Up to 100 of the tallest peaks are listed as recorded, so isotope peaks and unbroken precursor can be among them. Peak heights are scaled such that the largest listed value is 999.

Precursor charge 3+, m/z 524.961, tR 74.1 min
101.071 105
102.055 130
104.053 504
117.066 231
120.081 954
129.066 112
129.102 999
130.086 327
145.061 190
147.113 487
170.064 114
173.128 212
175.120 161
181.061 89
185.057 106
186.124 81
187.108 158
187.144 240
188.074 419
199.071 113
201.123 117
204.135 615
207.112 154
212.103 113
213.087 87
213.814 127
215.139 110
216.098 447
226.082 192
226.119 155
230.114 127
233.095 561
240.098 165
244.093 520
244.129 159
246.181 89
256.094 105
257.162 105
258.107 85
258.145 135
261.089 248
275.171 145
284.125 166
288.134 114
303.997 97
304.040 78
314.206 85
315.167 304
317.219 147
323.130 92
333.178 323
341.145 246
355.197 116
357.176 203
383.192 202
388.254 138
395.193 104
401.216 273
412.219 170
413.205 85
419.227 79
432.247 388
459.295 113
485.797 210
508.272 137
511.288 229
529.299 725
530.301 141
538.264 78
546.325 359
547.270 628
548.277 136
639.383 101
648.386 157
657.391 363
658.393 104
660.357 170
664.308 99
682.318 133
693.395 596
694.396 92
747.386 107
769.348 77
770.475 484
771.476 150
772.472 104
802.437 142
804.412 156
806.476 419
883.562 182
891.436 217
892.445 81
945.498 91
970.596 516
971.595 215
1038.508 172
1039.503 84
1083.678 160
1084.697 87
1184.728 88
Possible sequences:
- MEQTLSIIKPDAVK (0.99)
Calculated monoisotopic mass: 1571.8593 Da; Intensity explained: 39%; From protein: Nucleoside diphosphate kinase (ndk, A0AAI8MPC8); Taxon: Helicobacter cinaedi; Order not fixed by the main ion series: M1-E2
Explained peaks: 101.071 is Imm-Q | 102.055 is Imm-E | 104.053 is Imm-M | 129.102 is y1-H2O | 130.086 is y1-NH3 | 147.113 is y1 | 233.095 is a2 | 246.181 is y2 | 261.089 is b2 | 284.125 is int(PDA) | 314.206 is int(LSI) | 317.219 is y3 | 383.192 is int(PDAV) | 412.219 is int(KPDA) | 432.247 is y4 | 485.797 is y9^2 | 511.288 is y5-H2O | 529.299 is y5 | 530.301 is y5+i | 639.383 is y6-H2O | 648.386 is y12-NH3^2 | 657.391 is y6 | 658.393 is y6+i | 770.475 is y7 | 771.476 is y7+i | 772.472 is y7+2i | 883.562 is y8 | 970.596 is y9 | 971.595 is y9+i | 1083.678 is y10 | 1184.728 is y11
Probable co-eluting peptide: GSFDKFSGSLDVEGK, 3+, precursor 524.92. Ions: 145.061 is b2 | 204.135 is y2 | 333.178 is y3 | 547.270 is y5 | 660.357 is y6 | 682.318 is b6 | 747.386 is y7 | 769.348 is b7 | 804.412 is y8 | 891.436 is y9 | 1038.508 is y10

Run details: The sample was obtained from Helicobacter cinaedi CCUG 18818 = ATCC BAA-847. The sample: strain: ATCC BAA-847. Proteins were subjected to digestion with trypsin. The peptides were measured on Q Exactive HF.